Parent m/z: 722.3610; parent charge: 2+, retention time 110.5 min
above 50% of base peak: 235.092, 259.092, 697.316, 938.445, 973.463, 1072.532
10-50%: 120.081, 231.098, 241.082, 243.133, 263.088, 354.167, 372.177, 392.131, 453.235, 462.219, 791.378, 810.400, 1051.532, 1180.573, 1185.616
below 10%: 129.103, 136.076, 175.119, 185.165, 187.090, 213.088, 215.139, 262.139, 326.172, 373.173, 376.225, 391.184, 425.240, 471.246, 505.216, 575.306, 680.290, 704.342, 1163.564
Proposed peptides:
- EEIVYLPC(+45.99)IYR	90%
Elemental formula: C66H102N14O18S2
Share of listed intensity explained: 55%
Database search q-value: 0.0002
Protein match: Methanethiol oxidase (Selenbp1, Q8VIF7)
Residues: 24-34
Species: Rattus norvegicus
Order taken from the database: P7-Y10
Peak annotations: immonium Y at 136.076, y1+ at 175.119, int. EI-CO at 215.139, a2+ at 231.098, b2-H2O+ at 241.082, int. EI at 243.133, b2+ at 259.092, b3-H2O+ at 354.167, b3+ at 372.177, int. IVY at 376.225, b4-H2O+ at 453.235, b4+ at 471.246, y5-NH3+ at 680.290, y5+ at 697.316, y6+ at 810.400, y7+ at 973.463, y8+ at 1072.532, y9+ at 1185.616
Another precursor seems to contribute: C(+45.99)LELFSELAEDK, charge 2, m/z 721.84; its peaks: y2+ at 262.139, b2+ at 263.088, y3+ at 391.184, b3+ at 392.131, y4+ at 462.219, b4+ at 505.216, y5+ at 575.306, y6+ at 704.342, y7+ at 791.378, y8+ at 938.445, y9+ at 1051.532, y10+ at 1180.573

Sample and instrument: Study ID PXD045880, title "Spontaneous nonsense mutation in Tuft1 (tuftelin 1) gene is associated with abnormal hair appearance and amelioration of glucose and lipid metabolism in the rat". The sample was prepared from Rattus norvegicus. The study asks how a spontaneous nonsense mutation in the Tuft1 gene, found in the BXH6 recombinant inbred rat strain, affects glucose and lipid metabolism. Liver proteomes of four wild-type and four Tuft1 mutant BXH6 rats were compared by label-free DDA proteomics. Liver powder solubilised in 1% SDS, reduced with TCEP, alkylated with MMTS, SP4 cleanup, Lys-C/trypsin digestion, C18 desalting; 50 cm C18 nanoLC, 120 min gradient, Orbitrap Exploris 480 DDA with FAIMS (-40/-60 V). The sample: strain: BXH6 recombinant inbred; material: liver; genotype: Tuft1 nonsense mutant. Enzymatic digestion was performed using trypsin. These are HCD spectra acquired on Orbitrap Exploris 480.